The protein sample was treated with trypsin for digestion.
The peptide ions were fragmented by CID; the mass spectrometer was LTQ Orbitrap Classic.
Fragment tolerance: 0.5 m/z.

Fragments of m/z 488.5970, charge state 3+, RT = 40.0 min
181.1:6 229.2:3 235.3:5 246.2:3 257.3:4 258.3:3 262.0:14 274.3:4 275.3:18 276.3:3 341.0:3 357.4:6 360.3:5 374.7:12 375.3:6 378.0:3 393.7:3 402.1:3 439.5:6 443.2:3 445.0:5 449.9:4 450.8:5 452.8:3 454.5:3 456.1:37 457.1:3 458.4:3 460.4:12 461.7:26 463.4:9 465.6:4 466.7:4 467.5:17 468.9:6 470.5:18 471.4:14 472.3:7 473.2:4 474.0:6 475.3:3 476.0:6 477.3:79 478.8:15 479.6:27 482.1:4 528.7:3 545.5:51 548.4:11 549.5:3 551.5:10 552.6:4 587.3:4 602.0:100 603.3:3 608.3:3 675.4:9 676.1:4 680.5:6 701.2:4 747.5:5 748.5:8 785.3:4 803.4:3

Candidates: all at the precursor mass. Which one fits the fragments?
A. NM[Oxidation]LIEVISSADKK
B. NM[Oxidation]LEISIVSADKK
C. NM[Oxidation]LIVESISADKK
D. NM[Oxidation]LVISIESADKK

Answer: C (NM[Oxidation]LIVESISADKK). Per candidate, the matched b and y ions number 11 for A, 9 for B, 14 for C and 12 for D.

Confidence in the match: firm, 99%
Identified fragments: 257.3 = y2-H2O, 275.3 = y2, 374.7 = y7(2+), 375.3 = b3, 439.5 = y8(2+), 460.4 = a4, 545.5 = y10(2+), 548.4 = y5, 549.5 = y5 13C, 602.0 = y11(2+), 675.4 = y12(2+), 748.5 = y7, 803.4 = b7